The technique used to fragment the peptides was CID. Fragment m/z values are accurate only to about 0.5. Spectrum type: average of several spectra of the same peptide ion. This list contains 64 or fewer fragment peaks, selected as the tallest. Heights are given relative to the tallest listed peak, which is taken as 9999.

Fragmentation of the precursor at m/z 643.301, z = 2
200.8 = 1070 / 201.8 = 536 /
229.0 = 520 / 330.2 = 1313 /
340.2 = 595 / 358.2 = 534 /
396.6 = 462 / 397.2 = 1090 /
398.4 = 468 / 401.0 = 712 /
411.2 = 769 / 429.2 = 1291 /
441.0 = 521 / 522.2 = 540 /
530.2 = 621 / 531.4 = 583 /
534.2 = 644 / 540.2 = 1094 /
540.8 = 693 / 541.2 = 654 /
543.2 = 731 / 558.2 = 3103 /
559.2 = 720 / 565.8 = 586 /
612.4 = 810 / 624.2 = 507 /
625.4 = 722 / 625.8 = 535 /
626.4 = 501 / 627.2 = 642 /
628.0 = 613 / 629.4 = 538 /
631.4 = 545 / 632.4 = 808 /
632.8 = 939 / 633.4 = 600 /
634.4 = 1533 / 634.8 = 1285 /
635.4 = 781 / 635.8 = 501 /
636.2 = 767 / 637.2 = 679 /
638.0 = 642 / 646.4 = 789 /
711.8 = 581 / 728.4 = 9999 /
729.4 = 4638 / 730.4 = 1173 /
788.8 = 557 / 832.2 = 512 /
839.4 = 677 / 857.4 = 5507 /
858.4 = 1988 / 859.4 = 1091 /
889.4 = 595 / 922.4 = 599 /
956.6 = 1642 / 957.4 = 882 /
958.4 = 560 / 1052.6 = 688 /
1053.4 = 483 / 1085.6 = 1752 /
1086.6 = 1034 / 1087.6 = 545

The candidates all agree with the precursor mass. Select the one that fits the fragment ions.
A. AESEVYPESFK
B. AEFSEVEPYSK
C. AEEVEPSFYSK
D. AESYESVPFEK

Option C. Matched ions (b and y): 3 for A, 6 for B, 13 for C and 3 for D.

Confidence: 99%
Marked peaks: 330.2: b3; 397.2: y3; 411.2: b4-H2O; 429.2: b4; 530.2: a5; 540.2: b5-H2O; 558.2: b5; 559.2: b5 iso1; 631.4: y5; 634.4: prec-H2O++; 728.4: y6; 729.4: y6 iso1; 839.4: y7-H2O; 857.4: y7; 858.4: y7 iso1; 889.4: b8; 956.6: y8; 957.4: y8 iso1; 1052.6: b9; 1053.4: b9 iso1; 1085.6: y9; 1086.6: y9 iso1